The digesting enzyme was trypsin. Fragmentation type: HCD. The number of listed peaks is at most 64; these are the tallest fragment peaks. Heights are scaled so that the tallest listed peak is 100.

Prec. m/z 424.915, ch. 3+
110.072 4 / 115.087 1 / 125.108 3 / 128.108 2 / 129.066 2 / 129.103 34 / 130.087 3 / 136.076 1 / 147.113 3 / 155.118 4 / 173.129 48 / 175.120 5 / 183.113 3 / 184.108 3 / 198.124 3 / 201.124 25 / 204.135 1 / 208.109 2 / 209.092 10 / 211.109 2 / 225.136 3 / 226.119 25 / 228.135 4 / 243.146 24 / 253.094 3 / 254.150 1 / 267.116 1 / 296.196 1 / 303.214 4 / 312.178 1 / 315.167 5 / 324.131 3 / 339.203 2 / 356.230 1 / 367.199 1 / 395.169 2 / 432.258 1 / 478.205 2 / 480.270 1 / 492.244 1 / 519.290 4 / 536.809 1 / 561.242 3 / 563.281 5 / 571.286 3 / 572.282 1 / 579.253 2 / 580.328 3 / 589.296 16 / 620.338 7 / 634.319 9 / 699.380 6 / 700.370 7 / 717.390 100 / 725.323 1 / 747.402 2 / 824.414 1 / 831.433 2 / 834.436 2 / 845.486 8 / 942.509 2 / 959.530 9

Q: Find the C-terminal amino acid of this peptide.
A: Lysine, written K.

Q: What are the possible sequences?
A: LSINKPTSERK [almost certain]

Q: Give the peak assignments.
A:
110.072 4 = none / 115.087 1 = none / 125.108 3 = none / 128.108 2 = none / 129.066 2 = none / 129.103 34 = y1-18 / 130.087 3 = y1-17 / 136.076 1 = none / 147.113 3 = y1 / 155.118 4 = none / 173.129 48 = a2 / 175.120 5 = none / 183.113 3 = b2-18 / 184.108 3 = none / 198.124 3 = none / 201.124 25 = b2 / 204.135 1 = none / 208.109 2 = none / 209.092 10 = none / 211.109 2 = none / 225.136 3 = none / 226.119 25 = none / 228.135 4 = internal IN / 243.146 24 = internal NK / 253.094 3 = none / 254.150 1 = none / 267.116 1 = none / 296.196 1 = b3-18 / 303.214 4 = y2 / 312.178 1 = none / 315.167 5 = internal SIN / 324.131 3 = none / 339.203 2 = none / 356.230 1 = internal INK / 367.199 1 = none / 395.169 2 = none / 432.258 1 = y3 / 478.205 2 = none / 480.270 1 = y8^2+ / 492.244 1 = none / 519.290 4 = y4 / 536.809 1 = y9^2+ / 561.242 3 = none / 563.281 5 = none / 571.286 3 = internal PTSER / 572.282 1 = none / 579.253 2 = none / 580.328 3 = y10^2+ / 589.296 16 = none / 620.338 7 = y5 / 634.319 9 = none / 699.380 6 = y6-18 / 700.370 7 = y6-17 / 717.390 100 = y6 / 725.323 1 = none / 747.402 2 = none / 824.414 1 = none / 831.433 2 = none / 834.436 2 = none / 845.486 8 = y7 / 942.509 2 = y8-17 / 959.530 9 = y8

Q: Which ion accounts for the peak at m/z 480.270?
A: The signal at m/z 480.270 corresponds to y8^2+, namely the last 8 residues (NKPTSERK), charge 2+.

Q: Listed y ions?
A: y1, y2, y3, y4, y5, y6, y7, y8, y9 and y10.